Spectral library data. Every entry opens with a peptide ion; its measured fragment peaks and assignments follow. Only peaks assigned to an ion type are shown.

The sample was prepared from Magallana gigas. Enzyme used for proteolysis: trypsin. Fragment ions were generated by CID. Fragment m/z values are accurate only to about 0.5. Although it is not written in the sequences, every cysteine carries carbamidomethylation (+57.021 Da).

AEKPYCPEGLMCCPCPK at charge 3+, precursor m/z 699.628
488.46 16 b8++
501.25 40 y4+
502.24 15 y4+ isotope
533.46 15 y8++
561.91 19 y9++
573.45 37 b10++
639.04 37 b11++
674.94 73 y11++
719.07 15 b12++
749.33 35 b6+
821.35 100 y6+
822.35 37 y6+ isotope
885.04 55 y14++
927.53 14 b15++
952.34 55 y7+
953.35 27 y7+ isotope
975.48 22 b8+
Match probability: 99%